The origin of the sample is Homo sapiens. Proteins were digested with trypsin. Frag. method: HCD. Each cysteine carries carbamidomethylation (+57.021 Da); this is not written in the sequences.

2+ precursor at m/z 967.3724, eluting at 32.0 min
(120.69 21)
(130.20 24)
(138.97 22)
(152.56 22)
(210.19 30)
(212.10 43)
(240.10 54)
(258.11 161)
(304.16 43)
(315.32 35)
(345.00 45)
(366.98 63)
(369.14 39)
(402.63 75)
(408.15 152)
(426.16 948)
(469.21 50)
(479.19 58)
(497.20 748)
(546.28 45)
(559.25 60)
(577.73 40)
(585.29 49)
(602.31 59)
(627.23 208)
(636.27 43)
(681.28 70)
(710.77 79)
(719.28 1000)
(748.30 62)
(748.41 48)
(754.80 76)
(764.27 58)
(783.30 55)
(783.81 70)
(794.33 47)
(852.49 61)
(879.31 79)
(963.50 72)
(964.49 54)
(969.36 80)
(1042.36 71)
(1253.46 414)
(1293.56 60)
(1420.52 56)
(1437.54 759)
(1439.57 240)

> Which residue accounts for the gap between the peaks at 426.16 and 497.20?
Delta = 71.04; match: alanine (A) (residue mass 71.04).

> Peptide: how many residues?
The peptide has 18 residues.

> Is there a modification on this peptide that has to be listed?
Yes, as follows: cyclisation to pyroglutamate on the N-terminus.

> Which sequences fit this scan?
(-17.03)-QGAEGAPSPNYDDDDDER, probability 0.99

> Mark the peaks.
304.16 (y2), 764.27 (y6), 879.31 (y7), 1042.36 (y8), 1253.46 (y10), 627.23 (y10 2+), 1437.54 (y12), 719.28 (y12 2+), 754.80 (y13 2+), 783.30 (y14 2+), 240.10 (b3), 369.14 (b4), 426.16 (b5), 497.20 (b6), 681.28 (b8), 1420.52 (y12-NH3), 710.77 (y12-NH3 2+), 408.15 (b5-H2O), 479.19 (b6-H2O), 212.10 (a3), 469.21 (a6), 258.11 (int(GAE)), 559.25 (int(PSPNY)), 783.81 (y14 2+ M+1)

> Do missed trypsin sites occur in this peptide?
No.